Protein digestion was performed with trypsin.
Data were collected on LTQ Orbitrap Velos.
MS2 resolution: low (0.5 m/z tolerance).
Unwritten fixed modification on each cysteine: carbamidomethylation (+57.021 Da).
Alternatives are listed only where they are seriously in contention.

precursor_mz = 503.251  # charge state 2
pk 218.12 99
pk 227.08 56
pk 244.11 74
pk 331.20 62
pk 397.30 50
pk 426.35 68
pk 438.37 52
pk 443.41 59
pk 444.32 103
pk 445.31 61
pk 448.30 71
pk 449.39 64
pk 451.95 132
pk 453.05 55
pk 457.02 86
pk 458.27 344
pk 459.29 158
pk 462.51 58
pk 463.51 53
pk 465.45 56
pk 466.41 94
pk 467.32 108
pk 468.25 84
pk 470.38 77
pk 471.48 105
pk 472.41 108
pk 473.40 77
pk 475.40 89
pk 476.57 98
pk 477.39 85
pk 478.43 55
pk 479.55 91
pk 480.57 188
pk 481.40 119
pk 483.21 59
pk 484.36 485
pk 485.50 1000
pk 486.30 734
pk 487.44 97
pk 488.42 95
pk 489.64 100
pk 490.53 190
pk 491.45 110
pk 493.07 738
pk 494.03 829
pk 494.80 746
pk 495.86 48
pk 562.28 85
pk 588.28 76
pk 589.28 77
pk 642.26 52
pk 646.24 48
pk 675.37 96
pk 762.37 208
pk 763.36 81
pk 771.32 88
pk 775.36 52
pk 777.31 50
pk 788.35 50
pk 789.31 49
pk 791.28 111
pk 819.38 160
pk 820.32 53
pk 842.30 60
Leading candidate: WGSLNTEAK (possible, 50%); WGSINTEAK (possible, 50%)
Fragment annotation (first sequence): {"218.12": "y2", "448.30": "y4", "562.28": "y5", "675.37": "y6", "762.37": "y7", "819.38": "y8", "244.11": "b2", "331.20": "b3", "444.32": "b4", "788.35": "b7", "642.26": "b6-NH3", "771.32": "b7-NH3", "842.30": "b8-NH3", "494.03": "parent-H2O 2+", "763.36": "y7 13C", "820.32": "y8 13C"}